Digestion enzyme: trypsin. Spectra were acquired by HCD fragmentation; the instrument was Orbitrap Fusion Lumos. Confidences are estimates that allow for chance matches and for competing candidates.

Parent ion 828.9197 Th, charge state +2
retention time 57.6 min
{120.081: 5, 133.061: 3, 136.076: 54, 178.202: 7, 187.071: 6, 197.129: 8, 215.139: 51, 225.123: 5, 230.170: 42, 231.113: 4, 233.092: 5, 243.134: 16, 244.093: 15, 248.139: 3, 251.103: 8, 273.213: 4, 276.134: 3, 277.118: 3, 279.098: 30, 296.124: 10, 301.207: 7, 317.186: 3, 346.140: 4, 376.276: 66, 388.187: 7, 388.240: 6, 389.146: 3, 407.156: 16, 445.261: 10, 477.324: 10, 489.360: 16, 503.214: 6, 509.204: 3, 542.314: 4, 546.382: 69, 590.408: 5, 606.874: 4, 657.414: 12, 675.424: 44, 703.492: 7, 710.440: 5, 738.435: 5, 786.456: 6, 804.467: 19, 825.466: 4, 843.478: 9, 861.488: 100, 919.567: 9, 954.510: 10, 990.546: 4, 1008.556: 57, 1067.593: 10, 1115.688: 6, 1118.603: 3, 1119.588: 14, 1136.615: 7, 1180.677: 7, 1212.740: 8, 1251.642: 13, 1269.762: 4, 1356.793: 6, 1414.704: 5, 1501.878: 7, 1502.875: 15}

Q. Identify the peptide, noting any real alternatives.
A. EIYDQFGEEGLK(tmt)
Reliability: high

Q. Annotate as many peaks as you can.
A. 120.08 [imm(F)], 136.08 [imm(Y)], 187.07 [int(GE)], 215.14 [a2], 225.12 [b2-18], 230.17 [intact tag], 243.13 [b2], 244.09 [int(DQ)], 248.14 [int(QF-28)], 251.10 [int(YD-28)], 276.13 [int(QF)], 279.10 [int(YD)], 376.28 [y1], 388.19 [b3-18], 407.16 [int(YDQ)], 489.36 [y2], 503.21 [b4-18], 546.38 [y3], 657.41 [y4-18], 675.42 [y4], 786.46 [y5-18], 804.47 [y5], 843.48 [y6-18], 861.49 [y6], 990.55 [y7-18], 1008.56 [y7], 1118.60 [y8-18], 1119.59 [y8-17], 1136.62 [y8], 1251.64 [y9], 1414.70 [y10]

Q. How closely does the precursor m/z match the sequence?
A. m/z calculated: 828.9196. Resulting error: +0.2 ppm.

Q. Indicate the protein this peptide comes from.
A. DnaJ homolog subfamily B member 4 (Dnajb4, Q9D832), residues 62 to 73.

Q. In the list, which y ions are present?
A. y1, y2, y3, y4, y5, y6, y7, y8, y9 and y10.

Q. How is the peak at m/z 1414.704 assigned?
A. m/z 1414.704 is identified as y10, representing the last 10 residues (YDQFGEEGLK), charge 1+.